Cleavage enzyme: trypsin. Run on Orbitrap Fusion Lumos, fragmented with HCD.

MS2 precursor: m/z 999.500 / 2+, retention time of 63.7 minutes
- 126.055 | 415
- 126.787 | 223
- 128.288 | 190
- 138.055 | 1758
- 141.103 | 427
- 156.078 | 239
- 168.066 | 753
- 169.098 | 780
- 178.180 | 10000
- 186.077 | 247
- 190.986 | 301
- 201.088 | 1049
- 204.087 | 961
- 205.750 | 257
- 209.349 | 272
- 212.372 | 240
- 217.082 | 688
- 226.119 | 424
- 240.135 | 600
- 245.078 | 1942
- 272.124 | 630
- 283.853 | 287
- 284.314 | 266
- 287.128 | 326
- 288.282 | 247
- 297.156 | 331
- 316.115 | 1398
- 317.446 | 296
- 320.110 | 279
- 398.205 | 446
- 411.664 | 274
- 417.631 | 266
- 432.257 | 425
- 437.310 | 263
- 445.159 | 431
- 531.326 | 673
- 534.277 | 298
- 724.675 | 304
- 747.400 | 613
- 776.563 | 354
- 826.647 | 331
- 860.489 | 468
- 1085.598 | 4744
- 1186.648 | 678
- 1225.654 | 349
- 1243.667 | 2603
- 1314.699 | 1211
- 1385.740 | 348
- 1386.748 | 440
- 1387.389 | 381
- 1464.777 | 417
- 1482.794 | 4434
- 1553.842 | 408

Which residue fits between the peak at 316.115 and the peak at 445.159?
The separation is 129.044, consistent with glutamate (E) at residue mass 129.043.

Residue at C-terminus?
Arginine, i.e. R.

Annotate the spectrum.
432.257 y4
531.326 y5 +V
747.400 y7 +SE
860.489 y8 +L
1085.598 y10 +PQ
1186.648 y11 +T
1243.667 y12 +G
1314.699 y13 +A
1385.740 y14 +A
1482.794 y15 +P
1553.842 y16 +A
245.078 b2 +DE
316.115 b3 +A
445.159 b4 +E
1225.654 y12-H2O
1464.777 y15-H2O
217.082 a2
141.103 AP-CO internal
169.098 AP internal
201.088 EA internal
226.119 PQ internal
240.135 APA internal
272.124 AEA internal
297.156 PAAG internal
398.205 PAAGT internal
1386.748 y14 isotope

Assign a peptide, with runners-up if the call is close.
{"DEAEAPAAGTPQLSEVSLGR": "99%"}

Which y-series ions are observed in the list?
y4, y5, y7, y8, y10, y11, y12, y13, y14, y15 and y16.